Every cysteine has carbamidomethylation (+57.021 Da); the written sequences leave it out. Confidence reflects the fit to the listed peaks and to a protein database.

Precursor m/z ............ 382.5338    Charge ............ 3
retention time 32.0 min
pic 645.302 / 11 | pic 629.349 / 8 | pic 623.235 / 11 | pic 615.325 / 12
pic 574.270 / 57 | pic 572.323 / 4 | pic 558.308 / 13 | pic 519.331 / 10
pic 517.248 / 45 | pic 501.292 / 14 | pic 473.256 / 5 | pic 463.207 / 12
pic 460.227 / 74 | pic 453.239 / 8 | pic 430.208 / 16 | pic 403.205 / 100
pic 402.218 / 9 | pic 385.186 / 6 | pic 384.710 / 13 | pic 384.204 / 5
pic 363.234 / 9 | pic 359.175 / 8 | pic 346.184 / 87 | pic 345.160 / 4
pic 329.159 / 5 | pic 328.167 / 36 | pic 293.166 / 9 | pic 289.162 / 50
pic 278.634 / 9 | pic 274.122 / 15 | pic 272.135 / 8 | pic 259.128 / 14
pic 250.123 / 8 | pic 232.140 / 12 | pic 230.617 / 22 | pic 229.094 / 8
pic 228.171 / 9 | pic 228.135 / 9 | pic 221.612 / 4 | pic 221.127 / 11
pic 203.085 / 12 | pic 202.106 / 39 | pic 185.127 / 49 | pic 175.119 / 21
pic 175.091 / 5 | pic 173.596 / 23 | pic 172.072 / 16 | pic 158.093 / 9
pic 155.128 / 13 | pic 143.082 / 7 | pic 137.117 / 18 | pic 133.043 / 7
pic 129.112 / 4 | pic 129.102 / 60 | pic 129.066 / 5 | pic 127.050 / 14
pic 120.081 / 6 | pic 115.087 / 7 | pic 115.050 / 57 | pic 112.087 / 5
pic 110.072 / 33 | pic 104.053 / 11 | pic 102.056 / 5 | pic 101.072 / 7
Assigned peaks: 175.119: y1 +R; 232.140: y2 +G; 289.162: y3 +G; 346.184: y4 +G; 173.596: y4²⁺; 403.205: y5 +G; 202.106: y5²⁺; 460.227: y6 +G; 230.617: y6²⁺; 517.248: y7 +G; 259.128: y7²⁺; 574.270: y8 +G; 645.302: y9 +A; 228.171: b2 +VK; 572.323: b6; 629.349: b7 +G; 158.093: y1-NH3; 272.135: y3-NH3; 329.159: y4-NH3; 101.072: internal-AG-CO; 115.050: internal-GG; 115.087: internal-AA-CO; 129.066: internal-AG; 143.082: internal-AA; 172.072: internal-GGG; 175.091: internal-MA-CO; 203.085: internal-MA; 229.094: internal-GGGG; 274.122: internal-MAA; 345.160: internal-MAAA; 402.218: internal-KMAA; 104.053: Imm-M; 112.087: Imm-R-NH3
Best candidate: VKMAAAGGGGGGGR
Estimated confidence: 95%
Competing matches: nothing close
Precursor error: +2.1 ppm
Order taken from the database: V1-K2, M3-A5

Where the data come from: The sample was obtained from Homo sapiens. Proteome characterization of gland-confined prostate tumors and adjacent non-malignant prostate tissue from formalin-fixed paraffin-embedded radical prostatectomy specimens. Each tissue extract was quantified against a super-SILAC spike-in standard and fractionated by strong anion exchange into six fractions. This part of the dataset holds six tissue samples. The sample: material: FFPE prostate tissue; extract: whole cell protein extract; method: super-SILAC spike-in, SAX fractionation, Q Exactive. Fragmentation was done with HCD.